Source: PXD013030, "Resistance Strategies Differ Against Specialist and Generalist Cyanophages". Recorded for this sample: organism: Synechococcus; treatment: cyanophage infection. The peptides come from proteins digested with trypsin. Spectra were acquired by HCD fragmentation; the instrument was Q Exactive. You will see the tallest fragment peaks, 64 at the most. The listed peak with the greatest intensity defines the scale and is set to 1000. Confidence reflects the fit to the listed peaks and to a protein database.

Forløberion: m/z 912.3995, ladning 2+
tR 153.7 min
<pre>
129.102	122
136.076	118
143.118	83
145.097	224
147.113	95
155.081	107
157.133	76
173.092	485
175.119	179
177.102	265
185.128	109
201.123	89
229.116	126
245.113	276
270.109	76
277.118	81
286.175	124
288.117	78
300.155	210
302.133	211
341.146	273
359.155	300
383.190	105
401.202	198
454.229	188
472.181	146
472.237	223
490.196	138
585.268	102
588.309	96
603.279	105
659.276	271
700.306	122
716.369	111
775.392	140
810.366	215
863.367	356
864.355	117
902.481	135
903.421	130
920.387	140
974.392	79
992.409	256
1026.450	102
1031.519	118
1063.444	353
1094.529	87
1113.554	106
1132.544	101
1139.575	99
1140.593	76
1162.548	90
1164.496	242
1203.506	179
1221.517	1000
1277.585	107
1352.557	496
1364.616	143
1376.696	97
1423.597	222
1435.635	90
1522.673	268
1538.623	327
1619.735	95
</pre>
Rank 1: TAIDAMGTAEGFHGYGPE (99%)
Modified residues: none; Formula: C79H114N20O28S; Theoretical neutral mass: 1822.7832 Da; Share of listed intensity explained: 65%; Bond coverage: 12 of 17; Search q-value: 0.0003; Order not fixed by the main ion series: T1-A2, G11-F12, H13-Y15, P17-E18
Labelled peaks:
| m/z | ion |
|---|---|
| 245.113 | y2 |
| 302.133 | y3 |
| 659.276 | y6 |
| 863.367 | y8 |
| 992.409 | y9 |
| 1063.444 | y10 |
| 1164.496 | y11 |
| 1221.517 | y12 |
| 1352.557 | y13 |
| 1423.597 | y14 |
| 1538.623 | y15 |
| 173.092 | b2 |
| 286.175 | b3 |
| 401.202 | b4 |
| 472.237 | b5 |
| 603.279 | b6 |
| 1522.673 | b15 |
| 974.392 | y9-H2O |
| 1203.506 | y12-H2O |
| 155.081 | b2-H2O |
| 383.190 | b4-H2O |
| 454.229 | b5-H2O |
| 585.268 | b6-H2O |
| 145.097 | a2 |
| 157.133 | int AI-CO |
| 185.128 | int AI |
| 201.123 | int ID-CO |
| 229.116 | int ID |
| 300.155 | int AID |
| 359.155 | int GTAE |
| 136.076 | Imm-Y |